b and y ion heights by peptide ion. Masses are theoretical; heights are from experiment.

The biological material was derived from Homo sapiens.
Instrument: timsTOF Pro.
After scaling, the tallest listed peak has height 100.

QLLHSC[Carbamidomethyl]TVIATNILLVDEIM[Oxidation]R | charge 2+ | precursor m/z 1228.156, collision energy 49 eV
moz=435.2384, intensity=100, id=y3
moz=492.2929, intensity=79, id=b4
moz=564.2810, intensity=38, id=y4
moz=579.3250, intensity=61, id=b5
moz=679.3079, intensity=85, id=y5
moz=739.3556, intensity=48, id=b6
moz=778.3763, intensity=76, id=y6
moz=840.4033, intensity=20, id=b7
moz=891.4604, intensity=14, id=y7
moz=939.4717, intensity=14, id=b8
moz=1052.5558, intensity=76, id=b9
moz=1123.5929, intensity=32, id=b10
moz=1332.7191, intensity=17, id=y11
moz=1516.8403, intensity=86, id=y13
moz=1677.9357, intensity=14, id=b15

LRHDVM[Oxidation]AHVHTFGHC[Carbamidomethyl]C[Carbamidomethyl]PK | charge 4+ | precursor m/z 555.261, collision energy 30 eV
moz=244.1656, intensity=35, id=y2
moz=261.6428, intensity=59, id=b4²⁺
moz=270.1924, intensity=30, id=b2
moz=311.1770, intensity=45, id=b5²⁺
moz=351.1465, intensity=92, id=y5²⁺
moz=379.6573, intensity=61, id=y6²⁺
moz=384.6947, intensity=33, id=b6²⁺
moz=404.1962, intensity=66, id=y3
moz=407.2514, intensity=48, id=b3
moz=420.2133, intensity=85, id=b7²⁺
moz=453.1915, intensity=48, id=y7²⁺
moz=488.7427, intensity=34, id=b8²⁺
moz=503.7153, intensity=34, id=y8²⁺
moz=522.2783, intensity=68, id=b4
moz=538.2769, intensity=45, id=b9²⁺
moz=564.2269, intensity=67, id=y4
moz=572.2448, intensity=21, id=y9²⁺
moz=606.8064, intensity=59, id=b10²⁺
moz=621.3467, intensity=32, id=b5
moz=621.7790, intensity=60, id=y10²⁺
moz=690.3084, intensity=26, id=y11²⁺
moz=701.2858, intensity=14, id=y5
moz=730.8644, intensity=36, id=b12²⁺
moz=758.3073, intensity=100, id=y6
moz=759.3752, intensity=32, id=b13²⁺
moz=768.3821, intensity=28, id=b6
moz=839.4193, intensity=46, id=b7
moz=905.3757, intensity=31, id=y7
moz=906.3923, intensity=27, id=y15²⁺
moz=976.4781, intensity=39, id=b8
moz=1006.4233, intensity=20, id=y8
moz=1036.4617, intensity=31, id=b17²⁺
moz=1075.5465, intensity=26, id=b9
moz=1143.4823, intensity=40, id=y9

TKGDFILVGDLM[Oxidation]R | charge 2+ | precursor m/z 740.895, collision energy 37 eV
moz=230.1499, intensity=43, id=b2
moz=287.1714, intensity=32, id=b3
moz=402.1983, intensity=43, id=b4
moz=435.2384, intensity=40, id=y3
moz=549.2667, intensity=42, id=b5
moz=550.2654, intensity=38, id=y4
moz=607.2868, intensity=100, id=y5
moz=662.3508, intensity=46, id=b6
moz=706.3552, intensity=27, id=y6
moz=775.4349, intensity=39, id=b7
moz=819.4393, intensity=48, id=y7
moz=874.5033, intensity=7, id=b8
moz=931.5247, intensity=15, id=b9
moz=932.5234, intensity=39, id=y8
moz=1046.5516, intensity=30, id=b10
moz=1079.5918, intensity=19, id=y9
moz=1194.6188, intensity=8, id=y10
moz=1251.6401, intensity=26, id=y11
moz=1379.7351, intensity=7, id=y12

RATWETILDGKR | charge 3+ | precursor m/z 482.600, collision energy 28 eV
moz=303.2139, intensity=22, id=y2
moz=329.1932, intensity=25, id=b3
moz=351.2189, intensity=16, id=y6²⁺
moz=360.2354, intensity=100, id=y3
moz=373.1850, intensity=41, id=b6²⁺
moz=475.2623, intensity=48, id=y4
moz=515.2725, intensity=54, id=b4
moz=588.3464, intensity=58, id=y5
moz=644.3151, intensity=33, id=b5
moz=645.3461, intensity=20, id=y11²⁺
moz=701.4304, intensity=31, id=y6
moz=745.3628, intensity=22, id=b6
moz=802.4781, intensity=27, id=y7
moz=858.4468, intensity=44, id=b7

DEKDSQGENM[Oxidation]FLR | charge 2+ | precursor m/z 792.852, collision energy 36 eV
moz=288.2030, intensity=100, id=y2
moz=373.1718, intensity=53, id=b3
moz=435.2714, intensity=50, id=y3
moz=488.1987, intensity=91, id=b4
moz=575.2308, intensity=81, id=b5
moz=582.3068, intensity=57, id=y4
moz=696.3497, intensity=21, id=y5
moz=703.2893, intensity=86, id=b6
moz=760.3108, intensity=48, id=b7
moz=825.3923, intensity=21, id=y6
moz=882.4138, intensity=82, id=y7
moz=889.3534, intensity=23, id=b8
moz=1010.4724, intensity=50, id=y8
moz=1097.5044, intensity=52, id=y9
moz=1212.5314, intensity=20, id=y10

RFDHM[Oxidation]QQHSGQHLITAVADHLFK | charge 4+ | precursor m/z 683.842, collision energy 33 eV
moz=294.1812, intensity=84, id=y2
moz=365.6978, intensity=39, id=y6²⁺
moz=407.2653, intensity=45, id=y3
moz=415.2320, intensity=71, id=y7²⁺
moz=416.1819, intensity=9, id=b6²⁺
moz=419.2037, intensity=43, id=b3
moz=450.7505, intensity=56, id=y8²⁺
moz=501.2744, intensity=63, id=y9²⁺
moz=544.3242, intensity=33, id=y4
moz=548.7407, intensity=59, id=b8²⁺
moz=556.2626, intensity=74, id=b4
moz=592.2567, intensity=9, id=b9²⁺
moz=620.7675, intensity=57, id=b10²⁺
moz=659.3511, intensity=57, id=y5
moz=682.8879, intensity=39, id=y12²⁺
moz=684.7968, intensity=100, id=b11²⁺
moz=703.2980, intensity=19, id=b5
moz=730.3882, intensity=36, id=y6
moz=753.3262, intensity=92, id=b12²⁺
moz=809.8682, intensity=44, id=b13²⁺
moz=818.9439, intensity=22, id=y15²⁺
moz=829.4567, intensity=31, id=y7
moz=866.4103, intensity=39, id=b14²⁺
moz=887.4734, intensity=37, id=y16²⁺
moz=900.4938, intensity=43, id=y8
moz=952.4526, intensity=10, id=b16²⁺
moz=959.4152, intensity=60, id=b7
moz=1001.5414, intensity=67, id=y9
moz=1095.0189, intensity=53, id=b19²⁺
moz=1096.4741, intensity=43, id=b8
moz=1114.6255, intensity=22, id=y10

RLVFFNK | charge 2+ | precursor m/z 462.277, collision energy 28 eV
moz=261.1557, intensity=11, id=y2
moz=270.1924, intensity=24, id=b2
moz=369.2609, intensity=60, id=b3
moz=408.2242, intensity=37, id=y3
moz=516.3293, intensity=100, id=b4
moz=555.2925, intensity=18, id=y4
moz=654.3610, intensity=18, id=y5
moz=663.3977, intensity=70, id=b5
moz=777.4406, intensity=39, id=b6

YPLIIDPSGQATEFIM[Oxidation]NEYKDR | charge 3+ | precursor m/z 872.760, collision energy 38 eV
moz=261.1234, intensity=52, id=b2
moz=374.2074, intensity=33, id=b3
moz=418.2408, intensity=24, id=y3
moz=486.2162, intensity=52, id=y7²⁺
moz=487.2915, intensity=100, id=b4
moz=542.7582, intensity=17, id=y8²⁺
moz=581.3042, intensity=39, id=y4
moz=600.3755, intensity=40, id=b5
moz=616.2924, intensity=31, id=y9²⁺
moz=710.3468, intensity=16, id=y5
moz=715.4025, intensity=30, id=b6
moz=731.3376, intensity=30, id=y11²⁺
moz=766.8561, intensity=23, id=y12²⁺
moz=824.3897, intensity=19, id=y6
moz=859.3961, intensity=21, id=y14²⁺
moz=899.4873, intensity=20, id=b8
moz=951.4385, intensity=48, id=y16²⁺
moz=971.4251, intensity=22, id=y7
moz=1008.9520, intensity=38, id=y17²⁺
moz=1065.4940, intensity=32, id=y18²⁺
moz=1084.5092, intensity=21, id=y8
moz=1084.5674, intensity=28, id=b10
moz=1122.0361, intensity=26, id=y19²⁺
moz=1178.5781, intensity=21, id=y20²⁺
moz=1221.5803, intensity=11, id=b21²⁺
moz=1227.1045, intensity=29, id=y21²⁺
moz=1231.5776, intensity=17, id=y9
moz=1256.6521, intensity=13, id=b12
moz=1360.6201, intensity=13, id=y10
moz=1461.6678, intensity=19, id=y11
moz=1532.7632, intensity=8, id=b14

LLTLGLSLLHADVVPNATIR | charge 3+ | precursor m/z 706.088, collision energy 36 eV
moz=227.1754, intensity=59, id=b2
moz=328.2231, intensity=38, id=b3
moz=336.1954, intensity=65, id=y6²⁺
moz=441.3072, intensity=25, id=b4
moz=498.3286, intensity=47, id=b5
moz=574.3307, intensity=43, id=y5
moz=596.8253, intensity=44, id=y11²⁺
moz=653.3673, intensity=57, id=y12²⁺
moz=671.3835, intensity=100, id=y6
moz=698.4447, intensity=33, id=b7
moz=709.9094, intensity=53, id=y13²⁺
moz=753.4254, intensity=36, id=y14²⁺
moz=770.4519, intensity=21, id=y7
moz=809.9674, intensity=71, id=y15²⁺
moz=838.4781, intensity=57, id=y16²⁺
moz=869.5203, intensity=32, id=y8
moz=895.0201, intensity=71, id=y17²⁺
moz=945.5440, intensity=48, id=y18²⁺
moz=984.5472, intensity=19, id=y9
moz=1002.0861, intensity=29, id=y19²⁺
moz=1055.5844, intensity=44, id=y10
moz=1061.6718, intensity=16, id=b10
moz=1192.6433, intensity=33, id=y11

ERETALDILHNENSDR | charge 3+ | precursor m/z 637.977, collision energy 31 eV
moz=408.1983, intensity=84, id=b7²⁺
moz=436.1863, intensity=51, id=y7²⁺
moz=491.2209, intensity=27, id=y4
moz=492.7283, intensity=61, id=y8²⁺
moz=587.2784, intensity=31, id=b5
moz=589.8118, intensity=59, id=b10²⁺
moz=606.7838, intensity=31, id=y10²⁺
moz=620.2634, intensity=19, id=y5
moz=646.8333, intensity=26, id=b11²⁺
moz=700.3624, intensity=23, id=b6
moz=711.3546, intensity=35, id=b12²⁺
moz=734.3064, intensity=100, id=y6
moz=749.3682, intensity=20, id=y13²⁺
moz=815.3893, intensity=28, id=b7
moz=869.4056, intensity=45, id=b15²⁺
moz=871.3653, intensity=54, id=y7
moz=928.4734, intensity=30, id=b8
moz=984.4493, intensity=42, id=y8
moz=1041.5575, intensity=39, id=b9
moz=1212.5603, intensity=24, id=y10

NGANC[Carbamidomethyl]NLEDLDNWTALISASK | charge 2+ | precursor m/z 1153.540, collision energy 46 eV
moz=305.1819, intensity=88, id=y3
moz=392.2140, intensity=100, id=y4
moz=505.2980, intensity=71, id=y5
moz=618.3821, intensity=83, id=y6
moz=631.2253, intensity=25, id=b6
moz=689.4192, intensity=75, id=y7
moz=744.3093, intensity=21, id=b7
moz=790.4669, intensity=31, id=y8
moz=873.3519, intensity=62, id=b8
moz=988.3789, intensity=40, id=b9
moz=1090.5891, intensity=49, id=y10
moz=1205.6161, intensity=22, id=y11

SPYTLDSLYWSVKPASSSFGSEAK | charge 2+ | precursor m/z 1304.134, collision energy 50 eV
moz=491.2460, intensity=100, id=y5
moz=562.2872, intensity=16, id=b5
moz=638.3144, intensity=81, id=y6
moz=677.3141, intensity=78, id=b6
moz=764.3461, intensity=77, id=b7
moz=812.3785, intensity=65, id=y8
moz=1067.5004, intensity=58, id=y11
moz=1226.5729, intensity=85, id=b10
moz=1294.6637, intensity=17, id=y13
moz=1313.6049, intensity=78, id=b11
moz=1381.6958, intensity=59, id=y14

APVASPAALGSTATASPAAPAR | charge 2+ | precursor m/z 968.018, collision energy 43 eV
moz=268.1656, intensity=33, id=b3
moz=339.2027, intensity=27, id=b4
moz=343.2088, intensity=63, id=y3
moz=426.2347, intensity=100, id=b5
moz=485.2831, intensity=28, id=y5
moz=523.2875, intensity=6, id=b6
moz=582.3358, intensity=33, id=y6
moz=594.3246, intensity=37, id=b7
moz=665.3617, intensity=16, id=b8
moz=669.3679, intensity=37, id=y7
moz=740.4050, intensity=34, id=y8
moz=778.4457, intensity=29, id=b9
moz=835.4672, intensity=23, id=b10
moz=841.4526, intensity=34, id=y9
moz=912.4897, intensity=20, id=y10
moz=1013.5374, intensity=16, id=y11
moz=1094.5841, intensity=5, id=b13
moz=1100.5695, intensity=5, id=y12
moz=1157.5909, intensity=25, id=y13
moz=1270.6750, intensity=22, id=y14
moz=1412.7493, intensity=21, id=y16
moz=1509.8020, intensity=16, id=y17
moz=1596.8340, intensity=11, id=y18

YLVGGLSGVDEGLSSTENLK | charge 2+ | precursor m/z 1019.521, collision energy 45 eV
moz=277.1547, intensity=56, id=b2
moz=374.2398, intensity=23, id=y3
moz=376.2231, intensity=40, id=b3
moz=433.2445, intensity=25, id=b4
moz=490.2660, intensity=24, id=b5
moz=503.2824, intensity=46, id=y4
moz=603.3501, intensity=26, id=b6
moz=604.3301, intensity=35, id=y5
moz=690.3821, intensity=16, id=b7
moz=691.3621, intensity=31, id=y6
moz=747.4036, intensity=36, id=b8
moz=778.3941, intensity=100, id=y7
moz=846.4720, intensity=6, id=b9
moz=891.4782, intensity=14, id=y8
moz=948.4996, intensity=38, id=y9
moz=961.4989, intensity=31, id=b10
moz=1077.5422, intensity=56, id=y10
moz=1090.5415, intensity=6, id=b11
moz=1192.5692, intensity=14, id=y11
moz=1260.6471, intensity=38, id=b13
moz=1291.6376, intensity=6, id=y12
moz=1348.6591, intensity=32, id=y13
moz=1435.6910, intensity=6, id=y14
moz=1548.7751, intensity=6, id=y15
moz=1664.8014, intensity=28, id=b17